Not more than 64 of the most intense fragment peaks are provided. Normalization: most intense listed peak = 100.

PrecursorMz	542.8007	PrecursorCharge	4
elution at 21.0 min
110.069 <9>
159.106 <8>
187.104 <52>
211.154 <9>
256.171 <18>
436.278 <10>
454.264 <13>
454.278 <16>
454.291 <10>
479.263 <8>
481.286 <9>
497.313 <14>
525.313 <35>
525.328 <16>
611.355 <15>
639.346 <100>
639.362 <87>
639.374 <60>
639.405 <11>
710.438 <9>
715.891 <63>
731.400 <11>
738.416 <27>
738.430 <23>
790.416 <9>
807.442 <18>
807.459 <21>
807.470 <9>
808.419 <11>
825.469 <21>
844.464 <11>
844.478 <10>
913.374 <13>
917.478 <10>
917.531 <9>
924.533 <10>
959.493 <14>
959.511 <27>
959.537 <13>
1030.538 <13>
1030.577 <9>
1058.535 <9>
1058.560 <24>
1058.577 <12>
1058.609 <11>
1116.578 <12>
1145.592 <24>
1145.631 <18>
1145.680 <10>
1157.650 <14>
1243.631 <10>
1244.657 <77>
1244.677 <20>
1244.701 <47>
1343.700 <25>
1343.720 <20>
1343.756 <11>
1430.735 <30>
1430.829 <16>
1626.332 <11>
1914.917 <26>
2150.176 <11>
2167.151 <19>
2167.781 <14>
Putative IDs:
1. RVPTANVSVVDLTCRLEKPA, 99%
Modifications: none | Mass error: -2.1 ppm | Cleavages seen: 11 of 19 | Source protein: Glyceraldehyde-3-phosphate dehydrogenase (GAPDH, P04406) | Taxon: Homo sapiens | Precursor neutral mass: 2167.174 Da
Peak assignments: y2 = 187.104, b2 = 256.171, b4-H2O = 436.278, b9-NH3 2+ = 454.264, b4 = 454.278, a5 = 497.313, b5 = 525.313, a6 = 611.355, b6 = 639.362, a7 = 710.438, y13 2+ = 715.891, b7 = 738.430, b8-H2O = 807.442, b8-NH3 = 808.419, b8 = 825.469, y8 = 917.478, b9 = 924.533, y9 = 1030.577, y10 = 1145.592, y11 = 1244.657, y12 = 1343.720, y13 = 1430.735

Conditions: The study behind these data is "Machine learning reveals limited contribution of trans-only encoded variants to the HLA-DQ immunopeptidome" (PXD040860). The origin of the sample is Homo sapiens. The sample: run type: fraction series; strain: IHW09060; material: HLA-homozygous B lymphoblastoid cells; medium: RPMI with 15% fetal bovine serum and sodium pyruvate; extract: HLA-DQ-bound peptides (SPVL3 antibody affinity eluate); fraction: RP-HPLC fraction 22. Which protease was used? None; the peptides were measured undigested. The instrument was TripleTOF 5600.